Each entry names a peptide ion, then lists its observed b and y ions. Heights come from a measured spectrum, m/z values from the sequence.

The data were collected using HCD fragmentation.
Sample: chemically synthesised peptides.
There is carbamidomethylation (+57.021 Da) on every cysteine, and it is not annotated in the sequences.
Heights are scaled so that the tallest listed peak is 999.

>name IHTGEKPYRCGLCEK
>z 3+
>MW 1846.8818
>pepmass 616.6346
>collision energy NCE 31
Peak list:
147.113 Th / 78 y1
251.150 Th / 650 b2
276.155 Th / 32 y2
352.198 Th / 74 b3
436.186 Th / 47 y3
543.247 Th / 10 y8++
549.270 Th / 19 y4
591.773 Th / 58 y9++
606.292 Th / 15 y5
655.821 Th / 99 y10++
706.859 Th / 11 b12++
720.342 Th / 26 y11++
748.853 Th / 243 y12++
766.322 Th / 22 y6
786.874 Th / 18 b13++
799.377 Th / 999 y13++
851.395 Th / 24 b14++
867.906 Th / 56 y14++
922.423 Th / 15 y7
1182.539 Th / 121 y9
$$$$

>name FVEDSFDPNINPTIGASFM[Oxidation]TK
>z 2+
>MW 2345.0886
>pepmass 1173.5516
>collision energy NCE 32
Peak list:
247.144 Th / 390 b2
248.160 Th / 90 y2
376.187 Th / 210 b3
395.196 Th / 129 y3
491.214 Th / 158 b4
542.264 Th / 162 y4
578.246 Th / 129 b5
629.296 Th / 264 y5
700.333 Th / 141 y6
753.885 Th / 141 y14++
757.355 Th / 967 y7
840.341 Th / 379 b7
870.439 Th / 198 y8
971.487 Th / 89 y9
1068.539 Th / 999 y10
1182.582 Th / 545 y11
1506.762 Th / 591 y14
1621.789 Th / 112 y15
$$$$

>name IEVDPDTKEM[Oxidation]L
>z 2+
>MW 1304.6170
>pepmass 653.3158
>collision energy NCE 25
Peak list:
132.102 Th / 8 y1
243.134 Th / 999 b2
279.137 Th / 32 y2
342.202 Th / 147 b3
425.205 Th / 290 y7++
457.229 Th / 261 b4
482.718 Th / 42 y8++
514.251 Th / 15 b9++
532.252 Th / 68 y9++
536.275 Th / 35 y4
587.768 Th / 131 b10++
596.774 Th / 45 y10++
637.323 Th / 69 y5
669.309 Th / 8 b6
752.349 Th / 42 y6
770.357 Th / 16 b7
849.402 Th / 867 y7
964.429 Th / 419 y8
1027.494 Th / 35 b9
1063.498 Th / 522 y9
1174.530 Th / 23 b10
1192.540 Th / 54 y10
$$$$

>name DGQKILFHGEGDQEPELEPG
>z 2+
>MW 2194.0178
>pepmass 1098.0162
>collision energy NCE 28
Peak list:
173.056 Th / 7 b2
173.092 Th / 231 y2
301.114 Th / 34 b3
302.135 Th / 26 y3
429.209 Th / 22 b4
542.293 Th / 53 b5
641.314 Th / 126 y6
655.377 Th / 55 b6
713.341 Th / 13 b13++
777.863 Th / 133 b14++
802.446 Th / 49 b7
826.389 Th / 31 b15++
890.910 Th / 280 b16++
939.505 Th / 107 b8
947.453 Th / 276 b17++
947.963 Th / 167 y17++
1011.974 Th / 999 b18++
1011.992 Th / 999 y18++
1060.500 Th / 41 b19++
1125.569 Th / 47 b10
1182.590 Th / 14 b11
1256.528 Th / 11 y12
1297.617 Th / 49 b12
1393.587 Th / 11 y13
1425.676 Th / 23 b13
1554.718 Th / 45 b14
$$$$

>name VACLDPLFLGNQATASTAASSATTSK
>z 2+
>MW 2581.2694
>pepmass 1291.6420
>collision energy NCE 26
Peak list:
331.143 Th / 262 b3
335.193 Th / 156 y3
436.240 Th / 170 y4
559.254 Th / 327 b5
594.309 Th / 75 y6
681.341 Th / 270 y7
752.378 Th / 271 y8
769.391 Th / 259 b7
823.416 Th / 183 y9
916.460 Th / 532 b8
924.463 Th / 91 y10
1011.495 Th / 376 y11
1012.518 Th / 999 y21++
1029.544 Th / 466 b9
1070.032 Th / 103 y22++
1082.532 Th / 273 y12
1183.580 Th / 343 y13
1254.617 Th / 314 y14
1382.676 Th / 181 y15
1496.719 Th / 101 y16
1553.740 Th / 903 y17
1666.824 Th / 437 y18
1813.893 Th / 176 y19
$$$$

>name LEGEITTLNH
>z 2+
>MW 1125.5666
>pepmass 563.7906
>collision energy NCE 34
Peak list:
156.077 Th / 553 y1
243.134 Th / 999 b2
270.120 Th / 815 y2
300.155 Th / 433 b3
383.204 Th / 390 y3
429.198 Th / 215 b4
484.251 Th / 482 y4
542.282 Th / 13 b5
585.299 Th / 691 y5
698.383 Th / 339 y6
744.377 Th / 16 b7
827.426 Th / 52 y7
884.447 Th / 640 y8
1013.490 Th / 160 y9
$$$$

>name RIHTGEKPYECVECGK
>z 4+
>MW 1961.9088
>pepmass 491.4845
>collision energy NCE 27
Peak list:
147.113 Th / 125 y1
204.129 Th / 473 b3++
254.653 Th / 290 b4++
270.192 Th / 143 b2
283.164 Th / 76 b5++
296.642 Th / 65 y5++
347.685 Th / 46 b6++
361.530 Th / 82 b9+++
364.165 Th / 416 y3
376.657 Th / 214 y6++
404.544 Th / 257 b10+++
407.251 Th / 807 b3
411.733 Th / 29 b7++
441.178 Th / 43 y7++
457.887 Th / 481 b11+++
460.259 Th / 30 b8++
490.910 Th / 169 b12+++
493.208 Th / 999 y4
519.562 Th / 165 y13+++
533.924 Th / 98 b13+++
541.791 Th / 132 b9++
565.248 Th / 29 y14+++
571.236 Th / 127 y9++
592.276 Th / 636 y5
606.312 Th / 375 b10++
635.284 Th / 192 y10++
686.327 Th / 470 b11++
694.363 Th / 66 b6
699.805 Th / 79 y11++
728.316 Th / 563 y12++
735.862 Th / 110 b12++
752.307 Th / 705 y6
778.840 Th / 445 y13++
800.383 Th / 126 b13++
822.458 Th / 43 b7
881.349 Th / 145 y7
1044.412 Th / 33 y8
1141.465 Th / 189 y9
$$$$